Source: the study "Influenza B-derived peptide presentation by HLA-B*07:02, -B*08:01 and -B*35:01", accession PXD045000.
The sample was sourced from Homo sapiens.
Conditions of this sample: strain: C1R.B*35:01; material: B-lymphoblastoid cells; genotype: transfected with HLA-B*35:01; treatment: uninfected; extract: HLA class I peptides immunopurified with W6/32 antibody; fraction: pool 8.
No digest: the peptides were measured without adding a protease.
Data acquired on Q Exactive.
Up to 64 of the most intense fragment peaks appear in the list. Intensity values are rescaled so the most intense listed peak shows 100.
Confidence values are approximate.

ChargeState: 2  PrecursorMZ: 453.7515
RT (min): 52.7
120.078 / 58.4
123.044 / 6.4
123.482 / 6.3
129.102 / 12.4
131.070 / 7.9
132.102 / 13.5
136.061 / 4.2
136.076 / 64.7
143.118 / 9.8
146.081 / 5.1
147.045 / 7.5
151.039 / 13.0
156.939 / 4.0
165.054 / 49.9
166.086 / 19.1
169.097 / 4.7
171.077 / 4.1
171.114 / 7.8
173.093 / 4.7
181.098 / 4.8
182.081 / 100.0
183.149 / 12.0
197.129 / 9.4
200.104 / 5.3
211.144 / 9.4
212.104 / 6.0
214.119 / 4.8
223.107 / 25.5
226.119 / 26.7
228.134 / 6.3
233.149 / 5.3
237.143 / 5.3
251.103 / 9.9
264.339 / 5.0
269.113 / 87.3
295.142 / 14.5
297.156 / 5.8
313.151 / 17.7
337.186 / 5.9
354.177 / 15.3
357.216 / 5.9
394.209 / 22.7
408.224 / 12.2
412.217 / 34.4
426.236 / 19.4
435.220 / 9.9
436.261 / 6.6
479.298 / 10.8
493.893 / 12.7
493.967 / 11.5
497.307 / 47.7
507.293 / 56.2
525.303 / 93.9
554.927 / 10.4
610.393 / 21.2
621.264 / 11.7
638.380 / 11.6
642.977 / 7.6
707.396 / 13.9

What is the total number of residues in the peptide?
Peptide length = 9 residues.

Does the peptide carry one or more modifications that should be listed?
No, there is none to report.

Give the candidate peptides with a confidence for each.
GPGLSLISY
Match probability: 0.99

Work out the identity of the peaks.
182.081 -> y1+, 269.113 -> y2+, 212.104 -> b3+, 412.217 -> b5+, 525.303 -> b6+, 638.380 -> b7+, 251.103 -> y2-H2O+, 394.209 -> b5-H2O+, 507.293 -> b6-H2O+, 497.307 -> a6+, 610.393 -> a7+, 143.118 -> int. GL-CO, 171.114 -> int. GL, 136.076 -> imm. Y

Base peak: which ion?
Ion: y1+. m/z: 182.081. Corresponds to the last residue (Y), charge 1+.